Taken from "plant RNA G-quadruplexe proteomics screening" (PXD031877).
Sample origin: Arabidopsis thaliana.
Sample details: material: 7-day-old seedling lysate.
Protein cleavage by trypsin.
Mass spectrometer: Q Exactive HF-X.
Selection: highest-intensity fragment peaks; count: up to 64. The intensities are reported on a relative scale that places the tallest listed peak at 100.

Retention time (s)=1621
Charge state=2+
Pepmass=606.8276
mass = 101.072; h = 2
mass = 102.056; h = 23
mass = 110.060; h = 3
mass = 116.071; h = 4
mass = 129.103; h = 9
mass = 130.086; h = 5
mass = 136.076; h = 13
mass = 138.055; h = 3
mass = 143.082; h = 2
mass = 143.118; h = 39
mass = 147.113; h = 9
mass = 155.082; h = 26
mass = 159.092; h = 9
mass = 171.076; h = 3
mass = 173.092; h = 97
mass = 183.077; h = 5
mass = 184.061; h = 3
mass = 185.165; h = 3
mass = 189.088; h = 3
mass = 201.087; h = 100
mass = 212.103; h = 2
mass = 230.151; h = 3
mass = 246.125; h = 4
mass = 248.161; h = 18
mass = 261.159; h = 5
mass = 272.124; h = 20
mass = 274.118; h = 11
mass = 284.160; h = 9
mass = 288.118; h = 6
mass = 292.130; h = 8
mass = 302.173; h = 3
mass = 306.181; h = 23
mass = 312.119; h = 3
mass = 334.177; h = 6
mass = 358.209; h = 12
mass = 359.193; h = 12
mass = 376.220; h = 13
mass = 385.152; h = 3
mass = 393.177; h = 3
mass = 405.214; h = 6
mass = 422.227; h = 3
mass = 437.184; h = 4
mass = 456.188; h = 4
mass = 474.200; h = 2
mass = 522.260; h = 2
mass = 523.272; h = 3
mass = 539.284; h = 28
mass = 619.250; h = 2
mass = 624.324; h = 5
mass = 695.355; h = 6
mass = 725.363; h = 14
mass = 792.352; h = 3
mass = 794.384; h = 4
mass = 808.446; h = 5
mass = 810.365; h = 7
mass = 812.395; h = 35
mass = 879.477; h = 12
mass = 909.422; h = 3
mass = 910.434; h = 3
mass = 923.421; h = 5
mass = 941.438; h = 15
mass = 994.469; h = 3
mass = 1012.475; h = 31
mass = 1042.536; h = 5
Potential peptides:
- (cam)-LYAIATTSTSK (0.70)
- other (0.30)
Observed mass: 1211.641 Da
Fragment assignments: 129.103 [y1-H2O]; 130.086 [y1-NH3]; 136.076 [imm Y]; 143.118 [a1]; 147.113 [y1]; 306.181 [a2]; 334.177 [b2]; 405.214 [b3]; 422.227 [y4]; 523.272 [y5]; 624.324 [y6]; 695.355 [y7]; 808.446 [y8]; 879.477 [y9]; 1042.536 [y10]